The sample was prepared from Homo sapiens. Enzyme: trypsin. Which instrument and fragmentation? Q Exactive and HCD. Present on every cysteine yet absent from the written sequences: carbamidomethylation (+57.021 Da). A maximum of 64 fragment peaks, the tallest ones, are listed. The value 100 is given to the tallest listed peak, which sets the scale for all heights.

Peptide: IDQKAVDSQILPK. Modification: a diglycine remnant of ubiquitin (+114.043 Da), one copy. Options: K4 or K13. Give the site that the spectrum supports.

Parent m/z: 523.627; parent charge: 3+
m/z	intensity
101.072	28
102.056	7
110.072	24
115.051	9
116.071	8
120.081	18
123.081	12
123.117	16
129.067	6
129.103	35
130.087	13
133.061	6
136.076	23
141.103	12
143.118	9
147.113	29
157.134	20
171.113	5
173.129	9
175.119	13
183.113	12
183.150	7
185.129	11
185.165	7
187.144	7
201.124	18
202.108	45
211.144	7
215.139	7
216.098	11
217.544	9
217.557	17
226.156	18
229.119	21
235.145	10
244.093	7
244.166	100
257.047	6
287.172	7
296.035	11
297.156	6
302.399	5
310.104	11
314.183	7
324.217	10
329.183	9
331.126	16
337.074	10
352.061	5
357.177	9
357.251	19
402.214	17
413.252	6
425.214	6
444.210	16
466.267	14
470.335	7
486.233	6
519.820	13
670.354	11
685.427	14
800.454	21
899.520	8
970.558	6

ion(s): y1 at 147.113, y2 at 244.166 and y7 at 800.454 | fits: K4 | does not fit: K13. The modification is assigned to K4: IDQK[+114.0429]AVDSQILPK.

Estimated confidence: high
What each peak is: 147.11 y1 | 244.17 y2 | 357.25 y3 | 470.34 y4 | 685.43 y6 | 800.45 y7 | 899.52 y8 | 970.56 y9 | 229.12 b2 | 357.18 b3 | 670.35 b5 | 129.10 y1-H2O | 130.09 y1-NH3 | 226.16 y2-H2O | 201.12 a2 | 329.18 a3 | 331.13 int(DSQ) | 413.25 int(K[+114.0429]AV) | 444.21 int(DSQI) | 486.23 int(DQK[+114.0429]) | 101.07 Imm-Q